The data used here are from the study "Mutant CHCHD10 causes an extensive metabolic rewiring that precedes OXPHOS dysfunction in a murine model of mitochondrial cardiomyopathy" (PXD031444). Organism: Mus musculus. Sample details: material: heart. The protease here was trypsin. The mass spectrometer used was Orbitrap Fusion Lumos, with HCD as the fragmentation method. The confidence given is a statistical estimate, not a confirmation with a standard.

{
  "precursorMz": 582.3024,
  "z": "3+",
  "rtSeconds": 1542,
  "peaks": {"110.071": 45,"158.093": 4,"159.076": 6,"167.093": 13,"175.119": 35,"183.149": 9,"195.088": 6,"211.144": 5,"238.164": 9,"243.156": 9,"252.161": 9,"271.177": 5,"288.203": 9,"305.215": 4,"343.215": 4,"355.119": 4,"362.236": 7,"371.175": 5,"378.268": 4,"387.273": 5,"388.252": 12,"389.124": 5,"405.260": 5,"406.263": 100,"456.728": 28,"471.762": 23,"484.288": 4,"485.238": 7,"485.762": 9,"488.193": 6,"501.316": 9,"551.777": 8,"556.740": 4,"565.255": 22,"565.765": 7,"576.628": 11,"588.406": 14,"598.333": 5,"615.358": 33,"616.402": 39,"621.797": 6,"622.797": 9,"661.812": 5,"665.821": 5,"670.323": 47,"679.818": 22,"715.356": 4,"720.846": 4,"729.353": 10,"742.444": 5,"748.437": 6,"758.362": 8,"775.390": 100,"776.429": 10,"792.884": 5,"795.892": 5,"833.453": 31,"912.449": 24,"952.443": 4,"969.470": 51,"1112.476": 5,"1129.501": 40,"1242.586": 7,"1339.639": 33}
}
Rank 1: [TMTpro]-TPLC[Carbamidomethyl]GHC[Carbamidomethyl]NNVIR
Chance of being right: 0.99
Formula: C66[13C]7H122N22[15N]2O21S2; Calculated mass: 1743.8833 Da; Precursor mass error: +1.2 ppm; Matched intensity: 88%; Backbone bonds with an ion: 11 of 11; Source protein: LIM domain-binding protein 3 (Ldb3, Q9JKS4); Order not shown by the fragments: none
Explained peaks:
110.071,immonium H
158.093,y1-NH3
167.093,internal GH-CO
175.119,y1
183.149,internal PL-CO
195.088,internal GH
211.144,internal PL
271.177,y2-NH3
288.203,y2
305.215,cleaved tag
355.119,internal C[Carbamidomethyl]GH
371.175,internal PLC[Carbamidomethyl]
378.268,a1
387.273,y3
389.124,internal C[Carbamidomethyl]NN
406.263,b1
456.728,y7++
484.288,y4-NH3
485.238,y8++
485.762,b6++
488.193,internal C[Carbamidomethyl]NNV
501.316,y4
556.740,y9-NH3++
565.255,y9++
576.628,p-NH3+++
588.406,a3
598.333,y5-NH3
615.358,y5
616.402,b3
621.797,y10++
622.797,b8++
661.812,y11-NH3++
670.323,y11++
679.818,b9++
720.846,b10-NH3++
729.353,b10++
748.437,a4
758.362,y6-NH3
775.390,y6
776.429,b4
833.453,b5
912.449,y7
952.443,y8-NH3
969.470,y8
1112.476,y9-NH3
1129.501,y9
1242.586,y10
1339.639,y11